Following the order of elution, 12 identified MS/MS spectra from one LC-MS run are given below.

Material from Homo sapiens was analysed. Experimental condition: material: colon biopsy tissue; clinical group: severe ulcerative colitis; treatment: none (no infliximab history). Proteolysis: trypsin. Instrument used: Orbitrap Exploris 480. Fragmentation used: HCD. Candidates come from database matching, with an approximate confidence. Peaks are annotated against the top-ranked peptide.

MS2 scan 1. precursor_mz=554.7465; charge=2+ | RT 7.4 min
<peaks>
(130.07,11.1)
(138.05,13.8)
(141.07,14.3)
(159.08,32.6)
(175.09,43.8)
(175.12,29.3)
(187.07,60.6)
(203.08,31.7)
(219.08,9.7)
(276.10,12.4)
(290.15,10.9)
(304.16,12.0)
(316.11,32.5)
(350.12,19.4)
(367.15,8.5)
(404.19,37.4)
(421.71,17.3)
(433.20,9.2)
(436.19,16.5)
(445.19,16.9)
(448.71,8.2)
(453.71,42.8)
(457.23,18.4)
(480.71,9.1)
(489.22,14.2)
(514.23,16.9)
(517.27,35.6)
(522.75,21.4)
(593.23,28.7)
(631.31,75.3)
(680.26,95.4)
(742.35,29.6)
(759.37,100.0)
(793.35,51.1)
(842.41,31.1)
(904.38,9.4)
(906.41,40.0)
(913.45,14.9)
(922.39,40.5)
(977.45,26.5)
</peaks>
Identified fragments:
175.12	y1
290.15	y2
404.19	y3
517.27	y4
631.31	y5
759.37	y6
906.41	y7
453.71	y7^2
977.45	y8
489.22	y8^2
203.08	b2
350.12	b3
742.35	y6-NH3
842.41	y7-CH4SO
421.71	y7-CH4SO^2
445.19	y7-NH3^2
913.45	y8-CH4SO
457.23	y8-CH4SO^2
480.71	y8-NH3^2
175.09	a2
522.75	prec-CH4SO^2
219.08	internal-AM[Oxidation]
276.10	internal-M[Oxidation]Q
Top hit: MAM[Oxidation]QNLNDR
How sure: almost certain
Mods: oxidation on M3; Elemental formula: C42H73N15O16S2; Explained intensity: 60%; Cleavages seen: 8 of 8; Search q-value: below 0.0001; From protein: Keratin, type I cytoskeletal 20 (KRT20, P35900)
Apparently also in the isolation window: GEELSC[Carbamidomethyl]EER (2+), giving b2 187.07, y2 304.16, b3 316.11, y3 433.20, y4 593.23, y5 680.26, y6 793.35, y7 922.39

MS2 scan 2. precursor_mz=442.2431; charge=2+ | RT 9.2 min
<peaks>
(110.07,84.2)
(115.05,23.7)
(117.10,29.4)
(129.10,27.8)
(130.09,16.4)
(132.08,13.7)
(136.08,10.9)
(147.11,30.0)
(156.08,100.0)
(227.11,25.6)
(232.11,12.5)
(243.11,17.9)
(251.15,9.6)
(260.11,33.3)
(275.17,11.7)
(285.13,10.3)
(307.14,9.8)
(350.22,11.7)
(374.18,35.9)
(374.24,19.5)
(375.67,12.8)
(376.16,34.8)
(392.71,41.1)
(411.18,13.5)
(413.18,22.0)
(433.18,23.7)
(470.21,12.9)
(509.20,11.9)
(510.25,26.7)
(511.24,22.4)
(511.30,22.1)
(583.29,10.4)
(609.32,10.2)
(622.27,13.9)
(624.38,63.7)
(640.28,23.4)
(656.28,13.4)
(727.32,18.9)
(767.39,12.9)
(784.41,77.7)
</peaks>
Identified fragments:
147.11	y1
275.17	y2
374.24	y3
511.30	y4
624.38	y5
784.41	y6
392.71	y6^2
260.11	b2
510.25	b4
609.32	b5
129.10	y1-H2O
130.09	y1-NH3
767.39	y6-NH3
232.11	a2
251.15	internal-LH
350.22	internal-LHV
411.18	internal-C[Carbamidomethyl]LH
110.07	imm(H)
Top hit: VC[Carbamidomethyl]LHVQK
How sure: almost certain
Mods: carbamidomethylation on C2; Elemental formula: C38H66N12O10S; Explained intensity: 51%; Cleavages seen: 6 of 6; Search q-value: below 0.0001; From protein: Integrin alpha-M (ITGAM, P11215)

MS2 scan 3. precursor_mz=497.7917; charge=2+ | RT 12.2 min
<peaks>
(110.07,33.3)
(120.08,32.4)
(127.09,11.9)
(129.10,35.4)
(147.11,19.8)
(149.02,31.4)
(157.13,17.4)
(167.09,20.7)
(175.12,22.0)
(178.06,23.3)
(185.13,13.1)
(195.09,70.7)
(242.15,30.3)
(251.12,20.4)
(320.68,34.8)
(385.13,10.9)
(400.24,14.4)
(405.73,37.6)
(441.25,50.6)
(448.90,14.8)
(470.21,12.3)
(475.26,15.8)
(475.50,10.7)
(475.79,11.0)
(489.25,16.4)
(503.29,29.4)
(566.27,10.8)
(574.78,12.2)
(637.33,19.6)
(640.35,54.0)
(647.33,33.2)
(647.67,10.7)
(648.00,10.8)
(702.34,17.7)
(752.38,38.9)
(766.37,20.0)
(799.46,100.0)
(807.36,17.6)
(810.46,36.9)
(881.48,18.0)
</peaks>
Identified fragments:
175.12	y1
503.29	y4
640.35	y5
320.68	y5^2
810.46	y7
405.73	y7^2
441.25	y8^2
185.13	b2
242.15	b3
157.13	a2
110.07	imm(H)
Top hit: LAGLHQVTR
How sure: almost certain
Mods: none; Elemental formula: C43H75N15O12; Explained intensity: 35%; Cleavages seen: 6 of 8; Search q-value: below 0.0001; From protein: Ribonuclease P protein subunit p25 (RPP25, Q9BUL9)

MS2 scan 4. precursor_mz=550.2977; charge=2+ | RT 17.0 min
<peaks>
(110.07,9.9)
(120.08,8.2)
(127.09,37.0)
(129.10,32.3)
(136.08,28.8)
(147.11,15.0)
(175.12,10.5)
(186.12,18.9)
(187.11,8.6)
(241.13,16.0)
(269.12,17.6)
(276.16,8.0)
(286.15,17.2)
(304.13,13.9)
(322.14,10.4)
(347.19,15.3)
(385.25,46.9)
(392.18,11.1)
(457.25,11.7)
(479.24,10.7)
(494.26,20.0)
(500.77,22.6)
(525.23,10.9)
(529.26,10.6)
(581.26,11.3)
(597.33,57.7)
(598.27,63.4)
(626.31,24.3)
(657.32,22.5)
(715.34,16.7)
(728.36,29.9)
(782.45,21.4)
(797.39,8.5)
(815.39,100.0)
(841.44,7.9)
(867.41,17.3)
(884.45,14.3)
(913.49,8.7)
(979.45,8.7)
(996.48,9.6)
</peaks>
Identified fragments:
175.12	y1
385.25	y3
597.33	y5
782.45	y7
913.49	y8
457.25	y8^2
500.77	y9^2
187.11	b2
715.34	b7
Top hit: VSMGKPDPLR
How sure: almost certain
Mods: none; Elemental formula: C47H82N14O14S; Explained intensity: 25%; Cleavages seen: 6 of 9; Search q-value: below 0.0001; From protein: Ribonuclease H2 subunit C (RNASEH2C, Q8TDP1)

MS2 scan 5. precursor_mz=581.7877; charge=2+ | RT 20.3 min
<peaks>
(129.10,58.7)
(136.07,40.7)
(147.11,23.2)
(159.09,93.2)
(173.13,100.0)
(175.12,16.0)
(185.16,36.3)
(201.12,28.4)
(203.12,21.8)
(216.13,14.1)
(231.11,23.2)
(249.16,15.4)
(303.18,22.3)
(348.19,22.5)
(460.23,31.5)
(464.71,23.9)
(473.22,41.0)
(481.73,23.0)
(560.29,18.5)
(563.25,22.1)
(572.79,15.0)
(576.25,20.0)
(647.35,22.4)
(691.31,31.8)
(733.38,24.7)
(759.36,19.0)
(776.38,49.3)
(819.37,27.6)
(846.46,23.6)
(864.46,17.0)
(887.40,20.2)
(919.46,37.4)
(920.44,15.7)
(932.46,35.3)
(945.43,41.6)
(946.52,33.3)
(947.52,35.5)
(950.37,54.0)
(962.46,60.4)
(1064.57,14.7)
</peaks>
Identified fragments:
175.12	y1
563.25	y5
691.31	y6
819.37	y7
932.46	y8
231.11	b2
203.12	a2
Top hit: VMLQQGEAMR
How sure: almost certain
Mods: none; Elemental formula: C47H83N15O15S2; Explained intensity: 14%; Cleavages seen: 5 of 9; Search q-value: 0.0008; From protein: RanBP-type and C3HC4-type zinc finger-containing protein 1 (RBCK1, Q9BYM8)

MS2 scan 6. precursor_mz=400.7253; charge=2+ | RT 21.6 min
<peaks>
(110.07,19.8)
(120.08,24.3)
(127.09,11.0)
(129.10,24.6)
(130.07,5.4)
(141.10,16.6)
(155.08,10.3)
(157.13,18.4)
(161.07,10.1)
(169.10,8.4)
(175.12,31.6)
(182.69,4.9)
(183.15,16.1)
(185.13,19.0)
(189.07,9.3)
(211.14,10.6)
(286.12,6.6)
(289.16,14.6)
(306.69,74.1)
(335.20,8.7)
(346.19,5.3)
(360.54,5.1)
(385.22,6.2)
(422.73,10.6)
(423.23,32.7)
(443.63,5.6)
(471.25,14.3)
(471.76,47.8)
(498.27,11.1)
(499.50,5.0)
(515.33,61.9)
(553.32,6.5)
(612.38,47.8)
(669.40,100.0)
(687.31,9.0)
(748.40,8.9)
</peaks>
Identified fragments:
175.12	y1
289.16	y2
515.33	y4
612.38	y5
306.69	y5^2
669.40	y6
335.20	y6^2
189.07	b2
286.12	b3
385.22	y3-NH3
161.07	a2
127.09	internal-GP-CO
155.08	internal-GP
183.15	internal-PL-CO
211.14	internal-PL
Top hit: MGPLINR
How sure: almost certain
Mods: none; Elemental formula: C34H61N11O9S; Explained intensity: 58%; Cleavages seen: 5 of 6; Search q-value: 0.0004

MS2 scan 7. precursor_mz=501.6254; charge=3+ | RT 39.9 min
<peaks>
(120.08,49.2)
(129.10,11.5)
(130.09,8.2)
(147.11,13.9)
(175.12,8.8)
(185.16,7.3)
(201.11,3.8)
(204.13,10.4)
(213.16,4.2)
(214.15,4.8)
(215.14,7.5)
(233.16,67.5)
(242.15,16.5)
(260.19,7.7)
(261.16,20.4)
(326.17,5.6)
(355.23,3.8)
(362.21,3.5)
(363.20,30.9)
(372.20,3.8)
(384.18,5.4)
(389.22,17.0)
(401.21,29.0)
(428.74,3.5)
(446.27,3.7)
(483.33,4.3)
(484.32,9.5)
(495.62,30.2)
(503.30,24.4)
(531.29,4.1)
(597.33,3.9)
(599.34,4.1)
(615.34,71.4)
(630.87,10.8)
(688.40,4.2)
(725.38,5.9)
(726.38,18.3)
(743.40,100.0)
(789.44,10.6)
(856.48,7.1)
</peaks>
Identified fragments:
147.11	y1
260.19	y2
204.13	y3^2
261.16	y4^2
503.30	y8^2
630.87	y10^2
129.10	y1-H2O
130.09	y1-NH3
362.21	b6-H2O^2
215.14	a2
495.62	prec-H2O^3
120.08	imm(F)
Top hit: ELVRKDLQNFLK
How sure: almost certain
Mods: none; Elemental formula: C68H115N19O19; Explained intensity: 30%; Cleavages seen: 6 of 11; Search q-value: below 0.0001; From protein: Protein S100-A9 (S100A9, P06702)

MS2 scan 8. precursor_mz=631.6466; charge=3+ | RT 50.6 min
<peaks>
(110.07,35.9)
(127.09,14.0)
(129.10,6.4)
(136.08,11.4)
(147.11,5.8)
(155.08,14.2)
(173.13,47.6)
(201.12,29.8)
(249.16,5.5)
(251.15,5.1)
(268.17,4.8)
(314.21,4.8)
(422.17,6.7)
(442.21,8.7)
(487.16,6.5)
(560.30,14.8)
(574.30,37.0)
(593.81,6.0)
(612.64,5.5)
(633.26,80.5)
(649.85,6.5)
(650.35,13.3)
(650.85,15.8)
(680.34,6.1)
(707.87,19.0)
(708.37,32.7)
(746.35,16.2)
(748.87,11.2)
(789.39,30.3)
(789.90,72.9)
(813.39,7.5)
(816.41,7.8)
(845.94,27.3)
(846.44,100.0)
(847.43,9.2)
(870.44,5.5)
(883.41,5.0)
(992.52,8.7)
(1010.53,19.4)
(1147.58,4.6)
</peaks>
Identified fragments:
147.11	y1
422.17	y3
633.26	y5
746.35	y6
883.41	y7
442.21	y7^2
680.34	y11^2
748.87	y12^2
813.39	y13^2
612.64	y15^3
155.08	b2
268.17	b3
1010.53	b9
1147.58	b10
574.30	b10^2
129.10	y1-H2O
992.52	b9-H2O
127.09	a2
487.16	internal-PNC[Carbamidomethyl]D
110.07	imm(H)
136.08	imm(Y)
Top hit: GPLEHLYSLHIPNC[Carbamidomethyl]DK
How sure: almost certain
Mods: carbamidomethylation on C14; Elemental formula: C84H129N23O25S; Explained intensity: 41%; Cleavages seen: 10 of 15; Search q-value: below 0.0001; From protein: Insulin-like growth factor-binding protein 2 (IGFBP2, P18065)

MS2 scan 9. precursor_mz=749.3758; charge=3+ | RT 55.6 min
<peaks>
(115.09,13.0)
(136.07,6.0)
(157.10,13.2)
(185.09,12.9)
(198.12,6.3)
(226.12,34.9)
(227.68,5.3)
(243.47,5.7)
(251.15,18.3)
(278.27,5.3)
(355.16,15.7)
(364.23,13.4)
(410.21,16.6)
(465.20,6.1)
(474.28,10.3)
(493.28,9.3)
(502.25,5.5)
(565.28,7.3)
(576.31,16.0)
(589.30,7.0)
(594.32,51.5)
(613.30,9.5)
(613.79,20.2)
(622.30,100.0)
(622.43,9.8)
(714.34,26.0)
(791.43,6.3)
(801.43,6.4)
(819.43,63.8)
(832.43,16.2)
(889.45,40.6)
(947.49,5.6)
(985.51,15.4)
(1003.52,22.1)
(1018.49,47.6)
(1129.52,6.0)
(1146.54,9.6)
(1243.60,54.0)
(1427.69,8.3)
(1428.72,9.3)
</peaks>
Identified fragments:
474.28	y3
589.30	y4
832.43	y7
889.45	y8
1018.49	y9
1146.54	y10
1243.60	y11
622.30	y11^2
1427.69	y13
714.34	y13^2
251.15	b2
364.23	b3
493.28	b4
594.32	b5
819.43	b7
1003.52	b9
1129.52	y10-NH3
613.30	y11-H2O^2
613.79	y11-NH3^2
576.31	b5-H2O
801.43	b7-H2O
985.51	b9-H2O
157.10	internal-PS-CO
185.09	internal-PS
198.12	internal-PQ-CO
226.12	internal-PQ
355.16	internal-PQE
Top hit: LHLETPQPSPQEGGSVDIWR
How sure: almost certain
Mods: none; Elemental formula: C99H152N28O32; Explained intensity: 87%; Cleavages seen: 12 of 19; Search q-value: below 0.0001; From protein: Cdc42 effector protein 2 (CDC42EP2, O14613)

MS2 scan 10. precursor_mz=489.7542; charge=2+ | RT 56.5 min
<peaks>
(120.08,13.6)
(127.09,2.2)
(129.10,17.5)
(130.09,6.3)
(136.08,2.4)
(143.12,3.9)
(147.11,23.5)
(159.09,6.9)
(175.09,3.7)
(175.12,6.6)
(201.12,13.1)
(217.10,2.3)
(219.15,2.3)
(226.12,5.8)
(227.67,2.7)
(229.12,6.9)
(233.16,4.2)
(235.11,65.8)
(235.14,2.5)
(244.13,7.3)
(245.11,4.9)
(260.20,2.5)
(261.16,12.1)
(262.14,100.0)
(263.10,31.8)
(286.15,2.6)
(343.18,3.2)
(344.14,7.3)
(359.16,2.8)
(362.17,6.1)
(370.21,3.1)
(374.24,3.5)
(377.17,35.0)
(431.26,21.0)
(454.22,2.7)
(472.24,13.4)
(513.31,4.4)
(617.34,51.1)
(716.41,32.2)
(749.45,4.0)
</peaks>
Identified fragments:
147.11	y1
261.16	y2
374.24	y3
431.26	y4
617.34	y5
716.41	y6
263.10	b2
362.17	b3
129.10	y1-H2O
130.09	y1-NH3
244.13	y2-NH3
235.11	a2
286.15	internal-VW
343.18	internal-VWG
120.08	imm(F)
159.09	imm(W)
Top hit: DFVWGLNK
How sure: almost certain
Mods: none; Elemental formula: C47H67N11O12; Explained intensity: 56%; Cleavages seen: 6 of 7; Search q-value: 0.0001; From protein: Protein kinase C delta type (PRKCD, Q05655)

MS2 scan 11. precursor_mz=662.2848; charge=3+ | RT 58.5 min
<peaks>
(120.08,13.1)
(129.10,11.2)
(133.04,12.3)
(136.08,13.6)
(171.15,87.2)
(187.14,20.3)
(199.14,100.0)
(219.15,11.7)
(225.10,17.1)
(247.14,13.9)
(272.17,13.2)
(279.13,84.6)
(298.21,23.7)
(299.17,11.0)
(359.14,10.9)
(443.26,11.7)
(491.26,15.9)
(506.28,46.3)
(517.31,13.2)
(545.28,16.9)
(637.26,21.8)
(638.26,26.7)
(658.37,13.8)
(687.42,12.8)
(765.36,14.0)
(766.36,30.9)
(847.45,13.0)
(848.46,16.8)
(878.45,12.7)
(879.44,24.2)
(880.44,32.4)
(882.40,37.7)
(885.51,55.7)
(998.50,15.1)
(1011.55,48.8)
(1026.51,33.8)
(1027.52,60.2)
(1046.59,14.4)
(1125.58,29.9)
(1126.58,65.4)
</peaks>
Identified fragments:
272.17	y2
545.28	y4
658.37	y5
878.45	y7
133.04	imm(C(cam))
136.08	imm(Y)
Top hit: GDMMC[Carbamidomethyl]VNQNGGYLC[Carbamidomethyl]IPR
How sure: highly likely
Mods: carbamidomethylation on C5 and carbamidomethylation on C14; Elemental formula: C80H129N25O26S4; Explained intensity: 7%; Cleavages seen: 4 of 16; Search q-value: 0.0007; From protein: Fibulin-5 (FBLN5, Q9UBX5)

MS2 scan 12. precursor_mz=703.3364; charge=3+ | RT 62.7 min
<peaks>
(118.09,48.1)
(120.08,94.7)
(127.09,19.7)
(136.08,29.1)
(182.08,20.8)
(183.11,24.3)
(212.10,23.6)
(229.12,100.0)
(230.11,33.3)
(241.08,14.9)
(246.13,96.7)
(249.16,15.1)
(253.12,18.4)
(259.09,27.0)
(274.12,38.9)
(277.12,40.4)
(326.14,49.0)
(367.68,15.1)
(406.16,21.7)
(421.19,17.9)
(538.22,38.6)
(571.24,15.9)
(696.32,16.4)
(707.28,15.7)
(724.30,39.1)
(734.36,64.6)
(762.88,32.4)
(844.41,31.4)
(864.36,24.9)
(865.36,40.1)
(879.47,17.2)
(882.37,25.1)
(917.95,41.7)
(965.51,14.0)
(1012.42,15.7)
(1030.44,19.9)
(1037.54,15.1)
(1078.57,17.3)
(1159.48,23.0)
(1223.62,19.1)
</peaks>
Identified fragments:
879.47	y8
1037.54	y10
1223.62	y12
762.88	y15^2
844.41	y16^2
917.95	y17^2
274.12	b2
421.19	b3
246.13	a2
120.08	imm(F)
136.08	imm(Y)
Top hit: C[Carbamidomethyl]IFYGMIADGTHTNPAALR
How sure: highly likely
Mods: carbamidomethylation on C1; Elemental formula: C92H142N26O27S2; Explained intensity: 34%; Cleavages seen: 6 of 18; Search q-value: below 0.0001; From protein: N-acetylglucosamine-6-phosphate deacetylase (AMDHD2, Q9Y303)